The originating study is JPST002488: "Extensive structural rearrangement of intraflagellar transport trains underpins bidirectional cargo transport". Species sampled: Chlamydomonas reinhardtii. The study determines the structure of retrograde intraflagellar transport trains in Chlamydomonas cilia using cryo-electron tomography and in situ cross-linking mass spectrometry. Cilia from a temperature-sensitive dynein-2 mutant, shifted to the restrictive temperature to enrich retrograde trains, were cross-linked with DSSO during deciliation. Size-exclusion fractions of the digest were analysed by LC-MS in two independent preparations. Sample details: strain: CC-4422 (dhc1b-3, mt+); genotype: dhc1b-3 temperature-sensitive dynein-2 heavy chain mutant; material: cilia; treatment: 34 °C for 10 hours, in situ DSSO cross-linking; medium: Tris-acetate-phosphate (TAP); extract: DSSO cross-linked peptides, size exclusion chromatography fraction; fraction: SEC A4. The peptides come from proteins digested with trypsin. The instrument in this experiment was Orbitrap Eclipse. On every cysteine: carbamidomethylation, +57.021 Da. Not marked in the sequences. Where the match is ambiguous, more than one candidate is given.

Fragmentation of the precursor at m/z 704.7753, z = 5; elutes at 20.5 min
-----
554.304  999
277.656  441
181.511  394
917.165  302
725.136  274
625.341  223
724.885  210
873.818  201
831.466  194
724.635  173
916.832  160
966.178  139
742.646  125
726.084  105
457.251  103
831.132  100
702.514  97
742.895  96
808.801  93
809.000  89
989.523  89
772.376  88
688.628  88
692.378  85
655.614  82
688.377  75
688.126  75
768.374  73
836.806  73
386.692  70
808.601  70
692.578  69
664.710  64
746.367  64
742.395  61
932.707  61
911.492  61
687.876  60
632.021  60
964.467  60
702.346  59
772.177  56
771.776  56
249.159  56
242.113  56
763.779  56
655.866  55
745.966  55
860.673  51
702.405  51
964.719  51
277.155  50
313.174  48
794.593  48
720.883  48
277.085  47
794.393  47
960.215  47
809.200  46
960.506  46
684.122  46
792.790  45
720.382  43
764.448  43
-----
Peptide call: YLQVVHDHVLKPGGVLHVLALSDQEM(ox)APGGPAR (fairly confident)
PTMs: oxidation on M26; Mass error: -1.6 ppm; Matched intensity: 49%; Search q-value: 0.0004; Protein: Methyltransferase domain-containing protein (CHLRE_17g699350v5, A0A2K3CNU8); Position in protein: 281-313
Ions assigned:
-----
554.304  999 y6+
277.656  441 y6++
181.511  394 unknown
917.165  302 b25+++ iso1
725.136  274 unknown
625.341  223 y7+
724.885  210 unknown
873.818  201 b24+++
831.466  194 b23+++ iso1
724.635  173 unknown
916.832  160 b25+++
966.178  139 unknown
742.646  125 unknown
726.084  105 b20+++
457.251  103 y5+
831.132  100 b23+++
702.514  97 unknown
742.895  96 unknown
808.801  93 unknown
809.000  89 unknown
989.523  89 b27+++
772.376  88 y8+
688.628  88 unknown
692.378  85 unknown
655.614  82 unknown
688.377  75 unknown
688.126  75 unknown
768.374  73 unknown
836.806  73 unknown
386.692  70 y8++
808.601  70 unknown
692.578  69 unknown
664.710  64 b18+++
746.367  64 unknown
742.395  61 unknown
932.707  61 unknown
911.492  61 unknown
687.876  60 unknown
632.021  60 unknown
964.467  60 unknown
702.346  59 unknown
772.177  56 unknown
771.776  56 unknown
249.159  56 a2+
242.113  56 unknown
763.779  56 b21+++
655.866  55 unknown
745.966  55 unknown
860.673  51 unknown
702.405  51 b19+++
964.719  51 unknown
277.155  50 b2+
313.174  48 y7++
794.593  48 unknown
720.883  48 unknown
277.085  47 int(EM(ox))
794.393  47 unknown
960.215  47 unknown
809.200  46 unknown
960.506  46 unknown
684.122  46 unknown
792.790  45 b22+++
720.382  43 unknown
764.448  43 unknown
-----